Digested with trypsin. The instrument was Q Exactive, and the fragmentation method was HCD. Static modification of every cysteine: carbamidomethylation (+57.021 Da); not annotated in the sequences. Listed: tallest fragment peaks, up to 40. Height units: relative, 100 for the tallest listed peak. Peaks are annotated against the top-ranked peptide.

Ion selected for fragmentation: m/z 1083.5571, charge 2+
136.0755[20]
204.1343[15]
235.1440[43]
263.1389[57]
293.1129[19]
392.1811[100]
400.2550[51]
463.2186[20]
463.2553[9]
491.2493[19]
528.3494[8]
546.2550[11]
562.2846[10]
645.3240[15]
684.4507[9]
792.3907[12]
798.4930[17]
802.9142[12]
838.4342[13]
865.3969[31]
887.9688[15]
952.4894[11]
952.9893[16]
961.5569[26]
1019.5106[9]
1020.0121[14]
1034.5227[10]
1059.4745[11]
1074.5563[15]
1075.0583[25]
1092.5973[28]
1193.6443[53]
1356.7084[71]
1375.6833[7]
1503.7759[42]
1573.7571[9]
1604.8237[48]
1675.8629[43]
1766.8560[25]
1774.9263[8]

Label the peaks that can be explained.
[(204.1343, "y2+ +GK"), (400.2550, "y4+ +PV"), (528.3494, "y5+ +K"), (684.4507, "y6+ +R"), (798.4930, "y7+ +N"), (961.5569, "y8+ +Y"), (1092.5973, "y9+ +M"), (1193.6443, "y10+ +T"), (1356.7084, "y11+ +Y"), (1503.7759, "y12+ +F"), (1604.8237, "y13+ +T"), (802.9142, "y13++"), (1675.8629, "y14+ +A"), (838.4342, "y14++"), (1774.9263, "y15+ +V"), (887.9688, "y15++"), (952.4894, "y16++ +E"), (263.1389, "b2+ +VY"), (392.1811, "b3+ +E"), (491.2493, "b4+ +V"), (562.2846, "b5+ +A"), (1766.8560, "b14+"), (645.3240, "b6-H2O+"), (792.3907, "b7-H2O+"), (235.1440, "a2+"), (463.2553, "a4+"), (1074.5563, "precursor-H2O++"), (293.1129, "int YE"), (463.2186, "int YEVA"), (136.0755, "imm. Y"), (952.9893, "y16++ 13C"), (1075.0583, "precursor-H2O++ 13C")]

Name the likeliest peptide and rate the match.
{"VYEVATFYTMYNRKPVGK": 0.99}

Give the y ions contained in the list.
y2, y4, y5, y6, y7, y8, y9, y10, y11, y12, y13, y14, y15 and y16.